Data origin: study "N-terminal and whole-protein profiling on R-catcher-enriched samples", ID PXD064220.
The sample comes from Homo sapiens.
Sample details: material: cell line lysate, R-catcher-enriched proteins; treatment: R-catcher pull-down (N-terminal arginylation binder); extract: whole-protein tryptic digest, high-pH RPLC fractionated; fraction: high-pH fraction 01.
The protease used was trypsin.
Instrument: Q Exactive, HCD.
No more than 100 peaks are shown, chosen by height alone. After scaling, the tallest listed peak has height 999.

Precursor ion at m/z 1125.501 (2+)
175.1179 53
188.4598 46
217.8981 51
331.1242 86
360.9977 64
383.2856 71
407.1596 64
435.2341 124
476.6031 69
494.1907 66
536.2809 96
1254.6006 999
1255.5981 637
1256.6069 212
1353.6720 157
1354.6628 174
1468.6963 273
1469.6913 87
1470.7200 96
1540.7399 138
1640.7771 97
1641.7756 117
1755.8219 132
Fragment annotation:
175.1179  y1 +R
435.2341  y3 +PY
536.2809  y4 +T
1254.6006  y10
1353.6720  y11 +V
1468.6963  y12 +D
1640.7771  y14 +TA
1755.8219  y15 +D
331.1242  b3 +SDQ
494.1907  b4 +Y
1255.5981  y10 13C
1256.6069  y10 13C2
1469.6913  y12 13C
1641.7756  y14 13C
Proposed peptides:
- SDQYDTADVPTYEEVTPYR selected as M+1 (0.99)
Mods: none | Elemental formula: C98H141N23O38 | Calculated monoisotopic mass: 2247.9808 Da | Bond coverage: 9 of 18 | Observed mass: 2248.987 Da (M+1 peak) | Stretches of unproven order: S1-Q3, T6-A7, P10-V15, P17-Y18